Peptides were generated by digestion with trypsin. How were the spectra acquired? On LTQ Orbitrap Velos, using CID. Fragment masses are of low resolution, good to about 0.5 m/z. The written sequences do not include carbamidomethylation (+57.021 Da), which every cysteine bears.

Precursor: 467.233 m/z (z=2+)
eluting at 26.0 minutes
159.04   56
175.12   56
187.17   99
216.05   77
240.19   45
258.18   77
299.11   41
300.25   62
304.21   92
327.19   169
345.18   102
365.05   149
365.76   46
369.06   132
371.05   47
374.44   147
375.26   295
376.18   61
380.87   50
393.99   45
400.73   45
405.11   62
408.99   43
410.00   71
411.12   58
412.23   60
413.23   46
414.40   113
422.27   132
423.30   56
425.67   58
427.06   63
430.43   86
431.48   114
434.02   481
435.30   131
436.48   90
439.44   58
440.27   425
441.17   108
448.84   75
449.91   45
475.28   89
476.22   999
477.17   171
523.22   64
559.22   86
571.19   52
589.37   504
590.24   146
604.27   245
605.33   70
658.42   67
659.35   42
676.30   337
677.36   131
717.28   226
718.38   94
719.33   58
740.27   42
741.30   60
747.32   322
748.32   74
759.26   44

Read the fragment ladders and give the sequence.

Given a precursor m/z of 467.233 and a charge of 2+, the neutral mass equals 932.451 Da.

Reading the y ions from the C-terminus, with water plus a proton (19.018) as the start:
y1 175.12: +156.10 = R
y2 304.21: +129.09 = E
y3 375.26: +71.05 = A
y4 476.22: +100.96 = T
y5 589.37: +113.15 = L/I
y6 676.30: +86.93 = S
y7 747.32: +71.02 = A
The last y ion falls 186.14 short of MH+, which corresponds to possibly W, or A + D, or E + G, or S + V (order not shown)

For the b series, read from the N-terminus and start from a proton (1.007):
b 187.17: +186.16 = possibly W, or A + D, or E + G, or S + V (order not shown)
b 258.18: +71.01 = A
b 345.18: +87.00 = S
b 559.22: +214.04 = possibly D + V, or L/I + T (order not shown)
How far from the last b ion to MH+ minus water? 356.23 = a stretch of undetermined residues

Reading, N- to C-terminus: [186.16]ASLTAER (unresolved stretches are given as masses). Mass does not tell L from I, so L stands for either.

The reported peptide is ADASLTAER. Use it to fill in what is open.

186.16 Da is AD, whose residues add up to 186.064.
The peptide's calculated mass is 932.456 Da.

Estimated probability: 0.99
Ion assignments: 159.04 a2, 175.12 y1, 187.17 b2, 240.19 b3-H2O, 258.18 b3, 304.21 y2, 327.19 b4-H2O, 345.18 b4, 374.44 y7++, 375.26 y3, 376.18 y3 isotope, 440.27 b5-H2O, 441.17 b5-H2O isotope, 476.22 y4, 477.17 y4 isotope, 559.22 b6, 589.37 y5, 590.24 y5 isotope, 658.42 y6-H2O, 676.30 y6, 677.36 y6 isotope, 741.30 b8-H2O, 747.32 y7, 748.32 y7 isotope